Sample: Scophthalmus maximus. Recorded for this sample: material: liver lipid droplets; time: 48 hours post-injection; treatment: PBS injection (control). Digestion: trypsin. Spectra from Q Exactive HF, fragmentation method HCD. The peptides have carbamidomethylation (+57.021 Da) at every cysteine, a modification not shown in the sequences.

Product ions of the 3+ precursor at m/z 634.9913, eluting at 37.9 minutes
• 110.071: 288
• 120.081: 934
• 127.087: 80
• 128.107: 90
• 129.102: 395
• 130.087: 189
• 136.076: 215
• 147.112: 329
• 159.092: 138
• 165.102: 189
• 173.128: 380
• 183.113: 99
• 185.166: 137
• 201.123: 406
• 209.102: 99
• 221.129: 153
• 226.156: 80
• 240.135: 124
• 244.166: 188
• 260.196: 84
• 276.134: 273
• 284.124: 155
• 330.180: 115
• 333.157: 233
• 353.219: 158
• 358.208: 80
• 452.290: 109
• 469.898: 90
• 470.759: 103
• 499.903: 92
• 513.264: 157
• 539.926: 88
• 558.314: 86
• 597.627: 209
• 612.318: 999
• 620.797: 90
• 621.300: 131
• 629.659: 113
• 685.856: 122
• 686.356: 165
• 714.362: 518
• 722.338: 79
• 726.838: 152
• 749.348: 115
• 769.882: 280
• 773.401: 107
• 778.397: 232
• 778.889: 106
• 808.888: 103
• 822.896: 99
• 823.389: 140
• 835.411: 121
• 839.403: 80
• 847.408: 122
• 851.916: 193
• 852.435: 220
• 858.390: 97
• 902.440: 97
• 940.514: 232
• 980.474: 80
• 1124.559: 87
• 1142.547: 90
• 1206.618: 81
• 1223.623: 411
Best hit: VTFQGFPGEPDKELNPK
Chance of being right: 0.99
Modifications: none; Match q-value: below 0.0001; Neutral mass: 1901.952 Da; Order taken from the database: P7-E9, P10-L14
Matched peaks: 120.081 = imm. F, 129.102 = y_1-18, 130.087 = y_1-17, 147.112 = y_1, 173.128 = a_2, 183.113 = b_2-18, 201.123 = b_2, 226.156 = y_2-18, 244.166 = y_2, 276.134 = internal FQ, 284.124 = internal PGE, 330.180 = b_3-18, 333.157 = internal FQG, 358.208 = y_3, 470.759 = y_8^2, 612.318 = y_11^2, 685.856 = y_12^2, 686.356 = y_12^2 iso1, 714.362 = y_13^2, 769.882 = y_14-17^2, 778.397 = y_14^2, 851.916 = y_15^2, 902.440 = y_16^2, 940.514 = y_8, 1206.618 = y_11-17, 1223.623 = y_11